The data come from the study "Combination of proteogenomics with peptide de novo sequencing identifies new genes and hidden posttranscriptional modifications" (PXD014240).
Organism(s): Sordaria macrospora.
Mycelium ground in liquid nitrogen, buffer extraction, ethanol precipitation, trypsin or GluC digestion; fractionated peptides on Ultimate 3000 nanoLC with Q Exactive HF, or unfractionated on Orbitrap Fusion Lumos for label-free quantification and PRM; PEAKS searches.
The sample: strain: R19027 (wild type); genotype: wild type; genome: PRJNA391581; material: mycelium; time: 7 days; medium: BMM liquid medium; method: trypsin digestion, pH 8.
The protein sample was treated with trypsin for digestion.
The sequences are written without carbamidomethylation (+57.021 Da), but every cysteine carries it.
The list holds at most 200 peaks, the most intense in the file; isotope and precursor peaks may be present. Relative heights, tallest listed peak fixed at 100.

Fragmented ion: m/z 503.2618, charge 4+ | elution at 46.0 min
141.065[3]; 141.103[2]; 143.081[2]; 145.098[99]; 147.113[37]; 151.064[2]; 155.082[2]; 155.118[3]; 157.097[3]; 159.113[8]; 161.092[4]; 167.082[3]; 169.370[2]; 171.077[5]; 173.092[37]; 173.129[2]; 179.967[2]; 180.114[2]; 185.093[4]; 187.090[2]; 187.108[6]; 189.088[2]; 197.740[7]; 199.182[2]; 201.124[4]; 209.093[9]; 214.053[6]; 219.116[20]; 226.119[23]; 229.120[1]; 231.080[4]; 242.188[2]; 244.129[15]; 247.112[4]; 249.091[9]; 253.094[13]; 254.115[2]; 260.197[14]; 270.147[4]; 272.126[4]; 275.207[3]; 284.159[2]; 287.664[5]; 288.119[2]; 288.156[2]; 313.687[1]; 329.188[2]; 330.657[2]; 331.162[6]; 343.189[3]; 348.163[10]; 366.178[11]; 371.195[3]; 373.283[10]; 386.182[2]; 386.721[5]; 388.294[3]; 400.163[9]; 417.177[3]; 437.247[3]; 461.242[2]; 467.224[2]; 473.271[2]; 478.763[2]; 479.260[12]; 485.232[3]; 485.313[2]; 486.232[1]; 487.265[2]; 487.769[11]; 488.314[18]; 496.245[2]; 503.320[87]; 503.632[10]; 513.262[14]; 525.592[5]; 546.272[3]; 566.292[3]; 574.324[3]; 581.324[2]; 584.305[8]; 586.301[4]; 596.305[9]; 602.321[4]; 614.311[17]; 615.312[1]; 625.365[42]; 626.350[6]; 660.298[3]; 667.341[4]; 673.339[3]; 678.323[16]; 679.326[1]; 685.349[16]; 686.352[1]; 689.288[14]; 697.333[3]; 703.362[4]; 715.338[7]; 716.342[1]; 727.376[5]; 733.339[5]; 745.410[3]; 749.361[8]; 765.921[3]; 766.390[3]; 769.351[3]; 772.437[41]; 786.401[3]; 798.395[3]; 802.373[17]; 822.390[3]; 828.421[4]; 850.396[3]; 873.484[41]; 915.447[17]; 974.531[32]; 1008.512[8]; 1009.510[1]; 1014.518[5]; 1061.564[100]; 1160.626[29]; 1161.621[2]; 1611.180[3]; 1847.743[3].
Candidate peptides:
1. TADKSVTM(ox)VSTTFHDLIK (prob. 0.99)
Mods: oxidation on M8
Error: +2.1 ppm
Share of listed intensity explained: 63%
Bond coverage: 14 of 17
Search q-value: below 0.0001
Species: Sordaria macrospora
Explained peaks: 145.098 is a2, 147.113 is y1, 155.082 is b2-H2O, 159.113 is internal SV-CO, 161.092 is internal ST-CO, 171.077 is internal ST-H2O, 173.092 is b2, 173.129 is internal VT-CO, 187.108 is internal SV, 189.088 is internal ST, 201.124 is internal VT, 219.116 is internal M(ox)V-CO, 229.120 is internal DL, 231.080 is internal TM(ox)-H2O, 242.188 is y2-H2O, 244.129 is internal DK, 247.112 is internal M(ox)V, 249.091 is internal TM(ox), 253.094 is internal HD, 260.197 is y2, 270.147 is internal SVT-H2O, 288.119 is b3, 288.156 is internal SVT, 331.162 is internal DKS, 366.178 is internal HDL, 373.283 is y3, 386.182 is internal TFH, 386.721 is y6(2+), 400.163 is internal FHD, 437.247 is y7(2+), 478.763 is y8-H2O(2+), 479.260 is y8-NH3(2+), 485.232 is b5-H2O, 486.232 is b5-H2O M+1, 487.265 is prec-CH4SO(4+), 487.769 is y8(2+), 488.314 is y4, 574.324 is a6, 584.305 is b6-H2O, 602.321 is b6, 625.365 is y5, 685.349 is b7-H2O, 686.352 is b7-H2O M+1, 703.362 is b7, 772.437 is y6, 786.401 is b8-CH4SO, 850.396 is b8, 873.484 is y7, 974.531 is y8, 1061.564 is y9, 1160.626 is y10, 1161.621 is y10 M+1